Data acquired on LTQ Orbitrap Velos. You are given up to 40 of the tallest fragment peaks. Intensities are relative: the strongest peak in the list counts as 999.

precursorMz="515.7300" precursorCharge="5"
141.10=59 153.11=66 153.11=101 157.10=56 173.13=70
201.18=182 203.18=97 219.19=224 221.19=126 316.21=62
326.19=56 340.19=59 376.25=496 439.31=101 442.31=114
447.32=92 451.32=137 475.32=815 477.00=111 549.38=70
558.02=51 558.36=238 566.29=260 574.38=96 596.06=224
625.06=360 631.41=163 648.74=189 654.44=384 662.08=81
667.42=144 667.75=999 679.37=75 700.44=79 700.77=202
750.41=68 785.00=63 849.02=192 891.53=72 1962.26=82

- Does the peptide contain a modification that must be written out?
  Yes, this peptide has an iTRAQ 8-plex tag on the N-terminus, an iTRAQ 8-plex tag on K11, an iTRAQ 8-plex tag on K12 and an iTRAQ 8-plex tag on K13.

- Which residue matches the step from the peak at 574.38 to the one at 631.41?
  With a residue mass of 57.02, glycine (G) matches the gap of 57.03.

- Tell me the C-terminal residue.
  Lysine [K].

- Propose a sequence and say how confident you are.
  - (itraq8)-AVVGASLEDIK(itraq8)K(itraq8)K(itraq8)	99%

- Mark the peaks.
  451.32 y1+
442.31 y2++
439.31 y3+++
477.00 y4+++
558.36 y6+++
596.06 y7+++
625.06 y8+++
648.74 y9+++
667.75 y10+++
700.77 y11+++
376.25 b1+
475.32 b2+
574.38 b3+
631.41 b4+
447.32 a2+
157.10 internal VG

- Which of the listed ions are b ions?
  b1, b2, b3 and b4.

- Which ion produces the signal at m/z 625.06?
  Identity of m/z 625.06: y8+++ - the last 8 residues (SLEDIKKK), charge 3+.

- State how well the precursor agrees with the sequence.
  The m/z should be 515.7311 in theory, so the error is -2.1 ppm.

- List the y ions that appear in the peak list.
  y1, y2, y3, y4, y6, y7, y8, y9, y10 and y11.